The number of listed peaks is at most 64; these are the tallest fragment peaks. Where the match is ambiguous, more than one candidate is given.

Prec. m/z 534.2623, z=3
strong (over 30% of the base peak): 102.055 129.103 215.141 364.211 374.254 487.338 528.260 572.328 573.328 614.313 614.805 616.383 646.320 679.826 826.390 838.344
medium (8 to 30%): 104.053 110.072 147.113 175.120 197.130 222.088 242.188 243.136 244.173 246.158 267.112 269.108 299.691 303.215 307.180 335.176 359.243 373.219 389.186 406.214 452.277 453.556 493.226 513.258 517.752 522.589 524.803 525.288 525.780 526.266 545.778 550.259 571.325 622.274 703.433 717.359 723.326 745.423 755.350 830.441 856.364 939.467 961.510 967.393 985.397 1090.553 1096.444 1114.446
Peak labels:
102.055: a1
104.053: imm(M)
110.072: imm(H)
129.103: y1-H2O
147.113: y1
215.141: a2
243.136: b2
244.173: y4++
267.112: int(HE)
269.108: int(MH)
299.691: y5-H2O++
303.215: y2
364.211: y6-H2O++
373.219: y6++
374.254: y3
453.556: y11+++
487.338: y4
493.226: b4-H2O
528.260: parent-H2O+++
545.778: y9++
614.313: y10++
616.383: y5
622.274: b5-H2O
679.826: y11++
723.326: b6-H2O
745.423: y6
838.344: b7-H2O
856.364: b7
961.510: y8
967.393: b8-H2O
985.397: b8
1090.553: y9
1096.444: b9-H2O
1114.446: b9
Ranked matches:
  ELMHETDEEIARK, 0.99
Elemental formula: C66H109N19O25S | Precursor error: +5.5 ppm | Matched intensity: 65% | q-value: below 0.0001 | Protein match: Triosephosphate isomerase (tpiA, A0A8S0WVL2) | Protein positions: 102-114 | Protein's organism: Acididesulfobacillus acetoxydans | Neutral mass: 1599.765 Da | Residues whose order the peaks leave open: E1-L2, T6-D7

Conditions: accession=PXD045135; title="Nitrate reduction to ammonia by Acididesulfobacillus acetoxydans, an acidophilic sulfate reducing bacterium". The sample originates from Acididesulfobacillus acetoxydans. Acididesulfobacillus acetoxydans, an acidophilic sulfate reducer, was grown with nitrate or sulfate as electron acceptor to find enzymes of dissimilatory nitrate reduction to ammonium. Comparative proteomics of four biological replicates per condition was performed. Conditions of this sample: strain: DSM 29876; material: cells; medium: anoxic basal medium with glycerol and yeast extract; time: mid-exponential phase; treatment: nitrate as electron acceptor (20 mM nitrate). Protease: trypsin. Fragmentation: HCD; instrument: Orbitrap Exploris 480.